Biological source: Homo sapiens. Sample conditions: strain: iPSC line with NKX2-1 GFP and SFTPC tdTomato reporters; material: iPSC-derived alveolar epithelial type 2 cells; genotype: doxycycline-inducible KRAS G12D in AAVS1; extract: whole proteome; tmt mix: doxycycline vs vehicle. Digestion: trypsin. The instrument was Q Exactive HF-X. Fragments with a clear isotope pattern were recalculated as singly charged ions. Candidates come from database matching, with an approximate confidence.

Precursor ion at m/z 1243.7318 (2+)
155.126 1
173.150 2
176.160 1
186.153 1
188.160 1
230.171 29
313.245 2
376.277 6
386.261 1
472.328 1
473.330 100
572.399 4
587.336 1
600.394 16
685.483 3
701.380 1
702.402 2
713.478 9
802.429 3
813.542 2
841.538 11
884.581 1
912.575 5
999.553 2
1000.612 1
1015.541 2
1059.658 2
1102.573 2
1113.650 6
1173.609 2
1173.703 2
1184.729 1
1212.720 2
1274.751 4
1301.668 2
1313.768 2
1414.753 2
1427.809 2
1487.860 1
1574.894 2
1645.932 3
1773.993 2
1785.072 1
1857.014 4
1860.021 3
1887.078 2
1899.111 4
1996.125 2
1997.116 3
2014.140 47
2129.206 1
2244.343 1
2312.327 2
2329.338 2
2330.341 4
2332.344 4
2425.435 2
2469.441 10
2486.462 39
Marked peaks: y1 +K[TMT6plex] (376.277); y2 +P (473.330); y4 +ND (702.402); y5 +K[TMT6plex] (1059.658); y6 +N (1173.703); y7 +T (1274.751); y9 +NV (1487.860); y10 +S (1574.894); y11 +A (1645.932); y12 +Q (1773.993); y13 +L (1887.078); y14 +K[TMT6plex] (2244.343); b3 +[Acetyl]-SLK[TMT6plex] (600.394); b4 +L (713.478); b5 +Q (841.538); b6 +A (912.575); b8 +SN (1113.650); b9 +V (1212.720); b10 +T (1313.768); b11 +N (1427.809); b12 +K[TMT6plex] (1785.072); b13 +N (1899.111); b14 +D (2014.140); b14-H2O (1996.125); b14-NH3 (1997.116); a3 (572.399); a4 (685.483); a5 (813.542); a6 (884.581); a9 (1184.729); precursor (2486.462); int. K[TMT6plex]ND (587.336); int. NK[TMT6plex]ND (701.380); intact tag (230.171)
Peptide: [Acetyl]-SLK[TMT6plex]LQASNVTNK[TMT6plex]NDPK[TMT6plex] (99%)
Modified residues: acetylation on the N-terminus, a TMT 6/10/11-plex tag on K3, a TMT 6/10/11-plex tag on K12 and a TMT 6/10/11-plex tag on K16; Backbone bonds with an ion: 14 of 15; Protein: RNA-binding protein Raly (RALY, Q9UKM9); Organism: Homo sapiens; Measured neutral mass: 2485.449 Da